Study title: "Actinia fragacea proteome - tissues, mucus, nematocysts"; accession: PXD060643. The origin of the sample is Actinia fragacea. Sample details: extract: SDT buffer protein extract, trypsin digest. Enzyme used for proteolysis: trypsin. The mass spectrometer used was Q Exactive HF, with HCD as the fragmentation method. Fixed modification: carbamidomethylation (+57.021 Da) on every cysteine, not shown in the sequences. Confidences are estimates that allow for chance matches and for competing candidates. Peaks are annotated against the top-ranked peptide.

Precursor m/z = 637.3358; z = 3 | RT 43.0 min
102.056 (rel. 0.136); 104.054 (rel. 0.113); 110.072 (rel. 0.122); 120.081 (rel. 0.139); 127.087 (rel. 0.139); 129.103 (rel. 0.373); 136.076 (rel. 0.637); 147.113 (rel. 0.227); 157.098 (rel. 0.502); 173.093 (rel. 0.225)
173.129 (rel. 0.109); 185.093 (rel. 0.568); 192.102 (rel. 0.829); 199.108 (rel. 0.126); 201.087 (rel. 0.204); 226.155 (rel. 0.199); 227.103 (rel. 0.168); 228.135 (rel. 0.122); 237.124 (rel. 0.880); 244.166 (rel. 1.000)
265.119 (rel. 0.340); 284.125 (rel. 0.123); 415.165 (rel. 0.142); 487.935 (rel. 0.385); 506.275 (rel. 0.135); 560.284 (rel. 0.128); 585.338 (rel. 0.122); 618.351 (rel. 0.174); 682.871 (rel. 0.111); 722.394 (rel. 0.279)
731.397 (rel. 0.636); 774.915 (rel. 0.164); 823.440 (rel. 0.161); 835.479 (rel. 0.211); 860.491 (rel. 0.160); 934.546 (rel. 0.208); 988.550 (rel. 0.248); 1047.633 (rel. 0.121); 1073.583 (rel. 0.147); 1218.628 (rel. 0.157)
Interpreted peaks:
mz,ion
147.113,y1
244.166,y2
585.338,y5
722.394,y6
835.479,y7
934.546,y8
1047.633,y9
618.351,y11++
682.871,y12++
731.397,y13++
774.915,y14++
823.440,y15++
265.119,b2
129.103,y1-H2O
226.155,y2-H2O
237.124,a2
157.098,internal-PS-CO
185.093,internal-PS
199.108,internal-TP
227.103,internal-PE
228.135,internal-QV
284.125,internal-PEG
415.165,internal-PEGM
102.056,Imm-E
104.054,Imm-M
110.072,Imm-H
136.076,Imm-Y
Peptide call: YTPSPEGMIVIHNQVPK (99%)
Elemental formula: C86H136N22O25S; Mass error: +4.6 ppm; Share of listed intensity explained: 73%; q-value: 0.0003; Neutral mass: 1908.986 Da; Termini: one end was not made by the enzyme; Order not fixed by the main ion series: Y1-T2, G7-M8, N13-V15